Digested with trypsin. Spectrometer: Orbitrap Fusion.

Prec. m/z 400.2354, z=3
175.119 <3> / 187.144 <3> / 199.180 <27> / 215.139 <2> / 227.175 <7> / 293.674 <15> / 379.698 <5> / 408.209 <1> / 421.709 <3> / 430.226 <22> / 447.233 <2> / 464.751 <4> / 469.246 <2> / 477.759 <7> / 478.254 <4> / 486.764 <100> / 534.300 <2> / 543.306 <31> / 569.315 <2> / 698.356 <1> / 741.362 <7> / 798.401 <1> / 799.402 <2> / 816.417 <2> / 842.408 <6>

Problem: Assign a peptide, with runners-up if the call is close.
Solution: IILTGDRPTGR
Posterior probability: 99%

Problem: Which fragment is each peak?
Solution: y1 +R 175.119, y5(2+) 293.674, y7(2+) +GD 379.698, y8(2+) +T 430.226, y9(2+) +L 486.764, y10(2+) +I 543.306, b2 +II 227.175, y5-NH3 569.315, y7-NH3 741.362, y8-NH3 842.408, y8-NH3(2+) 421.709, y9-H2O(2+) 477.759, y9-NH3(2+) 478.254, y10-H2O(2+) 534.300, a2 199.180, int(LT-CO) 187.144, int(LT) 215.139

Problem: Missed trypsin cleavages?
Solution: Zero missed sites.

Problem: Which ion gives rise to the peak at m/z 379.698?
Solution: The signal at m/z 379.698 corresponds to y7(2+), namely the last 7 residues (GDRPTGR), charge 2+.

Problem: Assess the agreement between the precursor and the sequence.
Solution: Theory gives m/z 400.2349; the error is then +1.2 ppm.

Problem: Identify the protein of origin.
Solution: Tryptophan--tRNA ligase (trpS, A0A3E2VHY5, Enterocloster citroniae), residues 4 to 14 (shared; other genes: 2).